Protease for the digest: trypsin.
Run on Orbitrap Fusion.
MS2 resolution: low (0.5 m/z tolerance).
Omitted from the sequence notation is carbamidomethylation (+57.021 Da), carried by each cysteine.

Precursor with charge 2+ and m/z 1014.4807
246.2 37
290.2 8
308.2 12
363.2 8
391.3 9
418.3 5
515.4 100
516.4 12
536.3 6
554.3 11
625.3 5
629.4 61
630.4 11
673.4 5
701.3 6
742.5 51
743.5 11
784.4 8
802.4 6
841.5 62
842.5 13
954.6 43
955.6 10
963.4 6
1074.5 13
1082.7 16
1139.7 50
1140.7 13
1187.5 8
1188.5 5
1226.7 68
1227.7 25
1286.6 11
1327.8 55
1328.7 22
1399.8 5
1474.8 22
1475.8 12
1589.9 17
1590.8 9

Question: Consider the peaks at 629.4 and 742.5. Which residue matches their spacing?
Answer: Gap of 113.1 observed, consistent with residue mass 113.1 for leucine or isoleucine (L/I).

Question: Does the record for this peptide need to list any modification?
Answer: No, none.

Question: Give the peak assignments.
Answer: 246.2 is y2 +AR, 418.3 is y4 +GD, 515.4 is y5 +P, 629.4 is y6 +N, 742.5 is y7 +L, 841.5 is y8 +V, 954.6 is y9 +I, 1082.7 is y10 +Q, 1139.7 is y11 +G, 1226.7 is y12 +S, 1327.8 is y13 +T, 1474.8 is y14 +F, 1589.9 is y15 +D, 308.2 is b3 +YSG, 554.3 is b5 +MD, 701.3 is b6 +F, 802.4 is b7 +T, 1074.5 is b10 +SGQ, 1187.5 is b11 +I, 1286.6 is b12 +V, 1399.8 is b13 +L, 290.2 is b3-H2O, 536.3 is b5-H2O, 784.4 is b7-H2O, 673.4 is a6, 516.4 is y5 13C, 630.4 is y6 13C, 743.5 is y7 13C, 842.5 is y8 13C, 955.6 is y9 13C, 1140.7 is y11 13C, 1188.5 is b11 13C, 1227.7 is y12 13C, 1328.7 is y13 13C, 1475.8 is y14 13C, 1590.8 is y15 13C

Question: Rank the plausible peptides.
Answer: YSGMDFTSGQIVLNPGDAR
Match probability: 0.99
Lower-ranked matches: none close

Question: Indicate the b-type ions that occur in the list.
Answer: b3, b5, b6, b7, b10, b11, b12 and b13.

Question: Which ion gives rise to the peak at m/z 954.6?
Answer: The ion y9 gives the peak at m/z 954.6; it corresponds to the last 9 residues (IVLNPGDAR), charge 1+.